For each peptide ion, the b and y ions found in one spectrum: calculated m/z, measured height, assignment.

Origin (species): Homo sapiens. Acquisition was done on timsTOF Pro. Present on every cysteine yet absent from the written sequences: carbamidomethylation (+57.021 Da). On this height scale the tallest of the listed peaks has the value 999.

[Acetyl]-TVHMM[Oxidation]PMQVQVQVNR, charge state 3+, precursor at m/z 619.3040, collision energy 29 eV
mz 289.162 abund 394 <y2>
mz 388.230 abund 686 <y3>
mz 507.714 abund 999 <b8^2>
mz 516.289 abund 589 <y4>
mz 615.357 abund 227 <y5>
mz 658.269 abund 286 <b5>
mz 743.416 abund 513 <y6>
mz 842.484 abund 340 <y7>
mz 886.362 abund 464 <b7>
mz 970.543 abund 286 <y8>
mz 1014.421 abund 502 <b8>

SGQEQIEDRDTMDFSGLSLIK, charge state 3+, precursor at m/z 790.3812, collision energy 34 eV
mz 402.162 abund 625 <b4>
mz 432.763 abund 631 <y8^2>
mz 530.221 abund 450 <b5>
mz 573.397 abund 502 <y5>
mz 606.321 abund 362 <y11^2>
mz 630.279 abund 532 <b11^2>
mz 630.419 abund 590 <y6>
mz 717.451 abund 660 <y7>
mz 741.885 abund 245 <y13^2>
mz 753.312 abund 923 <b13^2>
mz 772.347 abund 350 <b7>
mz 799.398 abund 648 <y14^2>
mz 863.919 abund 526 <y15^2>
mz 864.519 abund 380 <y8>
mz 898.873 abund 310 <b16^2>
mz 920.461 abund 327 <y16^2>
mz 979.546 abund 789 <y9>
mz 984.491 abund 292 <y17^2>
mz 1049.012 abund 514 <y18^2>
mz 1110.586 abund 999 <y10>

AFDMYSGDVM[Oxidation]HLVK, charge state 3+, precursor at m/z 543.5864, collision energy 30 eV
mz 322.183 abund 719 <y5^2>
mz 334.140 abund 999 <b3>
mz 496.324 abund 346 <y4>
mz 501.258 abund 659 <y9^2>
mz 643.360 abund 335 <y5>
mz 742.428 abund 587 <y6>
mz 857.455 abund 494 <y7>
mz 914.476 abund 642 <y8>
mz 1001.508 abund 478 <y9>
mz 1164.572 abund 252 <y10>

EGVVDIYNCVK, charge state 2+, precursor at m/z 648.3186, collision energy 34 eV
mz 286.140 abund 418 <b3>
mz 385.208 abund 504 <b4>
mz 406.212 abund 951 <y3>
mz 520.255 abund 331 <y4>
mz 683.318 abund 999 <y5>
mz 796.402 abund 288 <y6>
mz 911.429 abund 298 <y7>
mz 1010.498 abund 235 <y8>